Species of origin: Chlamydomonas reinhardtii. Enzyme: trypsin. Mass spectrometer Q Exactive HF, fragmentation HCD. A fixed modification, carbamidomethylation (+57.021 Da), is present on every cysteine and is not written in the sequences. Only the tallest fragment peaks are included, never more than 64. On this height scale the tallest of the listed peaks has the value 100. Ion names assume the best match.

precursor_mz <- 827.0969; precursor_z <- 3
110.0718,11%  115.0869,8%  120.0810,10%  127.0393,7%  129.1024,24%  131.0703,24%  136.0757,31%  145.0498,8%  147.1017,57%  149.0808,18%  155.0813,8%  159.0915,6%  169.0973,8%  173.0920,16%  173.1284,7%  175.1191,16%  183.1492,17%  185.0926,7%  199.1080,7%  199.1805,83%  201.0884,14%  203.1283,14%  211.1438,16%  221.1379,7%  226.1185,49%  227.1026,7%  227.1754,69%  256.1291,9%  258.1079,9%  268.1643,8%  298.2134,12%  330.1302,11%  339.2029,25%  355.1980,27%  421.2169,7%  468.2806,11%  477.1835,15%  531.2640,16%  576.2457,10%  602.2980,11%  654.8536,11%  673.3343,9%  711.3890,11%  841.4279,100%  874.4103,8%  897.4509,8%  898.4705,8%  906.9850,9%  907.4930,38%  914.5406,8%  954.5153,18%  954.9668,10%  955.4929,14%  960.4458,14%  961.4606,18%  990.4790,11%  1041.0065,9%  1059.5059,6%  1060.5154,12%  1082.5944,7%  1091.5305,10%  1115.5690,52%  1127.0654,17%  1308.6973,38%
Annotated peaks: 175.1191 -> y1 +R | 531.2640 -> y7 | 602.2980 -> y8 +A | 673.3343 -> y9 +A | 841.4279 -> y11 +PA | 421.2169 -> y11²⁺ | 954.5153 -> y12 +L | 1082.5944 -> y13 +K | 1308.6973 -> y15 +PE | 654.8536 -> y15²⁺ | 711.3890 -> y16²⁺ +L | 897.4509 -> y20²⁺ | 954.9668 -> y21²⁺ +D | 990.4790 -> y22²⁺ +A | 1041.0065 -> y23²⁺ +T | 1091.5305 -> y24²⁺ +T | 1127.0654 -> y25²⁺ +A | 227.1754 -> b2 +LL | 298.2134 -> b3 +A | 1115.5690 -> b25-H2O²⁺ | 199.1805 -> a2 | 155.0813 -> internal AT-H2O | 169.0973 -> internal PA | 173.0920 -> internal AT | 183.1492 -> internal LP-CO | 199.1080 -> internal PE-CO | 211.1438 -> internal LP | 227.1026 -> internal PE | 258.1079 -> internal ADA | 355.1980 -> internal PEK | 468.2806 -> internal LPEK
Leading candidate: LLATTADAADDLPEKLPAAAGGGAGGR
Confidence: 0.99
Alternatives: none in contention
Elemental formula: C105H175N31O38 | Calculated mass: 2478.2714 Da | Cleavages seen: 15 of 26 | Measured neutral mass: 2478.269 Da